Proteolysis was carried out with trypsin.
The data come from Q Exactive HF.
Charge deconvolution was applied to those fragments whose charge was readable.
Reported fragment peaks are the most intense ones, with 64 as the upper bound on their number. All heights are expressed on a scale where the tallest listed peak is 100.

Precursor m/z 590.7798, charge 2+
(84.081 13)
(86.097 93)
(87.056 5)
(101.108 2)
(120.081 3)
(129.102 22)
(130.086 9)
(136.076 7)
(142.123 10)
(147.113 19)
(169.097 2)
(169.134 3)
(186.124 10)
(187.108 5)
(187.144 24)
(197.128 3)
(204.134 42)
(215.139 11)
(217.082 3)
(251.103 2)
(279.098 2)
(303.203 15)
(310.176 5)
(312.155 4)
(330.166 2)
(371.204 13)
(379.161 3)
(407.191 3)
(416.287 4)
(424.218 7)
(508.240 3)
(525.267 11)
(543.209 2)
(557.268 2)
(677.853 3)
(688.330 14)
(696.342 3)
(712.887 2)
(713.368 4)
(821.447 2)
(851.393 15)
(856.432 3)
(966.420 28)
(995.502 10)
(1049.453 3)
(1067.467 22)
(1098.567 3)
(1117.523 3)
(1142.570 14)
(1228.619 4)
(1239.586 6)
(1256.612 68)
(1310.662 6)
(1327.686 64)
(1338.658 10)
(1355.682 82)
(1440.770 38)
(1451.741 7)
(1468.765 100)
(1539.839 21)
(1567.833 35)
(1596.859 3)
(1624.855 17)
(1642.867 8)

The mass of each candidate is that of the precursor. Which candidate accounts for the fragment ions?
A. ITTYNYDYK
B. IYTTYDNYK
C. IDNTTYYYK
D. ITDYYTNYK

Candidate D. Matches (b and y ions) = 5 for A, 4 for B, 3 for C and 10 for D.

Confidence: 0.99
Assignments: immonium K-NH3 (84.081), immonium L/I (86.097), immonium N (87.056), immonium K (101.108), y1-H2O+ (129.102), y1-NH3+ (130.086), immonium Y (136.076), y1+ (147.113), a2+ (187.144), b2-H2O+ (197.128), b2+ (215.139), y2+ (310.176), b3-H2O+ (312.155), b3+ (330.166), int(YTN) (379.161), y3-NH3+ (407.191), y3+ (424.218), y4-NH3+ (508.240), y4+ (525.267), int(TDYY) (543.209), y5+ (688.330), y6+ (851.393), y7+ (966.420), y8-H2O+ (1049.453), y8+ (1067.467)